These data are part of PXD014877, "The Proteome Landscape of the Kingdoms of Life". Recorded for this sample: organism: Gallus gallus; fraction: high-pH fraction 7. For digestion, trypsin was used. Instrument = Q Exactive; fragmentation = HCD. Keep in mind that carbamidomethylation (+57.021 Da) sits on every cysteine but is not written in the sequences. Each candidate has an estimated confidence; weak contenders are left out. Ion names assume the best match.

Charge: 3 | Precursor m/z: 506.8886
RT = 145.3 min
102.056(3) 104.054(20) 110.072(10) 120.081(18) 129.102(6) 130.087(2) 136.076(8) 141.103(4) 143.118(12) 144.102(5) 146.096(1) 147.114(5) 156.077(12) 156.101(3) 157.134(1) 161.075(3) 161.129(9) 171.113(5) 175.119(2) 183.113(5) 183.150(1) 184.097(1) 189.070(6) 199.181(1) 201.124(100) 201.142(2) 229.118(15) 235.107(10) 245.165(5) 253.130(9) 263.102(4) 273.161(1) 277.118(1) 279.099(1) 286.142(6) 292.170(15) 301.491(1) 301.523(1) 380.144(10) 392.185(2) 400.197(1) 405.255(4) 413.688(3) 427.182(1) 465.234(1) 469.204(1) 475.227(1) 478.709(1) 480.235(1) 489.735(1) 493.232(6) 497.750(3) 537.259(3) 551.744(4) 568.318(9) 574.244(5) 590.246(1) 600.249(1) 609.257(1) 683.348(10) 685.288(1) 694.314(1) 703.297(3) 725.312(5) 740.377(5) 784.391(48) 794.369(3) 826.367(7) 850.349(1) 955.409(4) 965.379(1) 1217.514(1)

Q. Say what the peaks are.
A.
156.077 y1+
253.130 y2+
400.197 y3+
537.259 y4+
725.312 y6+
826.367 y7+
413.688 y7++
955.409 y8+
551.744 y9++
1217.514 y10+
609.257 y10++
694.314 y12++
189.070 b2+
469.204 y8-H2O++
600.249 y10-H2O++
161.075 a2+
286.142 internal GID
102.056 imm E
104.054 imm M
110.072 imm H
120.081 imm F

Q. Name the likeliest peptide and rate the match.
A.
1) MGIDFETGMHFPH	0.99

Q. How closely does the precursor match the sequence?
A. Theoretical m/z = 506.8883, thus error = +0.5 ppm.

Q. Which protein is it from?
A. Bromodomain and PHD finger containing 1 (BRPF1, A0A8V0ZIL8, Gallus gallus), residues 744 to 756 (shared; other genes: 1).